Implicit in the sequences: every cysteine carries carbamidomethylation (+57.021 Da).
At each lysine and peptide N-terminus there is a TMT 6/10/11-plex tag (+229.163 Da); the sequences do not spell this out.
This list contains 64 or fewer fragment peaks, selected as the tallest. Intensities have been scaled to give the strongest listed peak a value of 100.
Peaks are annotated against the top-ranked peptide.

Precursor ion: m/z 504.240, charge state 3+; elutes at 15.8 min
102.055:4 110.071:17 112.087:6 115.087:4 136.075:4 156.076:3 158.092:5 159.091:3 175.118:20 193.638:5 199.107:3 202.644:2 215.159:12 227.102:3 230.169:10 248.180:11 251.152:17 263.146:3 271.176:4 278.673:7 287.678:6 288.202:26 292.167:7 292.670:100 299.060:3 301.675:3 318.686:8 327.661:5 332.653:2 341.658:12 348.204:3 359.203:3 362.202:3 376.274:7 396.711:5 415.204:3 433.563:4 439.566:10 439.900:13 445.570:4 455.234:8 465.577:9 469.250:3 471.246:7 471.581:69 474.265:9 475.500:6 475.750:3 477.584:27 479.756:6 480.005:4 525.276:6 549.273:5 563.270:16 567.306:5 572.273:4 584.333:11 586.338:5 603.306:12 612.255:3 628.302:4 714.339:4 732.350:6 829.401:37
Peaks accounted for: 175.118 = y1 +R, 288.202 = y2 +L, 474.265 = y4 +GE, 603.306 = y5 +E, 732.350 = y6 +E, 829.401 = y7 +P, 415.204 = y7^2, 193.638 = b1^2 +R, 251.152 = b2^2 +D, 341.658 = b3^2 +T(ph), 612.255 = b8^2, 158.092 = y1-NH3, 271.176 = y2-NH3, 714.339 = y6-H2O, 584.333 = b3-H3PO4, 292.670 = b3-H3PO4^2, 332.653 = b3-H2O^2, 563.270 = b8-H3PO4^2, 471.581 = p-H3PO4^3, 199.107 = int(PE-CO), 227.102 = int(PE), 102.055 = immonium E, 112.087 = immonium R-NH3, 230.169 = intact tag
Best hit: RDT(ph)PEEGELR
Confidence: confident
Theoretical neutral mass: 1509.7027 Da
Intensity explained: 61%
Precursor neutral mass: 1509.698 Da

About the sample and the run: The biological source of the sample is Danio rerio. Liver lysis in 8 M urea, trypsin digestion, TMT labelling and pooling, high-pH reverse-phase fractionation into 6 fractions, IMAC phosphopeptide enrichment; nanoLC (EASY-nLC 1000) Q Exactive Plus DDA, HCD. Sample conditions: material: liver; extract: IMAC phosphopeptide enrichment; tmt mix: wild type and elovl6 knockout livers. Proteolytic enzyme: trypsin. Mass spectrometer Q Exactive Plus, fragmentation HCD.